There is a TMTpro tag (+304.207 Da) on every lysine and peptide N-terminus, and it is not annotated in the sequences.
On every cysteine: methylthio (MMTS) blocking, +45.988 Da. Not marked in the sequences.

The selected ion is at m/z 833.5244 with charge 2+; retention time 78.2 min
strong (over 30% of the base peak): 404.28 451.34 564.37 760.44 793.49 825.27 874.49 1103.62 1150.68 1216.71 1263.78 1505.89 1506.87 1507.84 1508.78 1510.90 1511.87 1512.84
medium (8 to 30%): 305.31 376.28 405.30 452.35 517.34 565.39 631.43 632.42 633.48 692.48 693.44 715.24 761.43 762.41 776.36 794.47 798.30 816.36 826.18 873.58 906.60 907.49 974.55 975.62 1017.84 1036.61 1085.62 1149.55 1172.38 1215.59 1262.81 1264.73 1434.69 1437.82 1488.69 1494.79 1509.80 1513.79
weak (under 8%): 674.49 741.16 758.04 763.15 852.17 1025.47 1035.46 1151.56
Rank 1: VLNELTQLK - very strong
Modified residues: only the fixed ones; Formula: C63[13C]14H134N14[15N]4O21; Monoisotopic mass: 1665.0322 Da; Precursor mass error: +1.2 ppm; Intensity explained: 32%; Bonds covered: 8 of 8; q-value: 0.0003; From protein: Ankycorbin (RAI14, Q9P0K7); Position in protein: 709-717; Organism: Homo sapiens; Residues whose order the peaks leave open: none
Annotation: {"a1+": 376.28, "b1+": 404.28, "y1+": 451.34, "y1+ isotope": 452.35, "b2+": 517.34, "y2+": 564.37, "y2+ isotope": 565.39, "b3+": 631.43, "y3-H2O+": 674.49, "y3+": 692.48, "b4+": 760.44, "y4+": 793.49, "y4+ isotope": 794.47, "b5+": 873.58, "y5+": 906.60, "b6+": 974.55, "y6+": 1035.46, "b7-NH3+": 1085.62, "y7+": 1149.55, "b8+": 1215.59, "y8+": 1262.81}

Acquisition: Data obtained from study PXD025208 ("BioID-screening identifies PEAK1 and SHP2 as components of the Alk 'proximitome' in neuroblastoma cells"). Sampled organism(s): Homo sapiens. Experimental condition: strain: neuroblastoma cell line expressing inducible ALK-BirA*; material: cells; extract: streptavidin pull-down of biotinylated proteins. For digestion, trypsin was used. Instrument: Orbitrap Fusion Lumos; fragmentation: CID. MS2 resolution: low (0.5 m/z tolerance).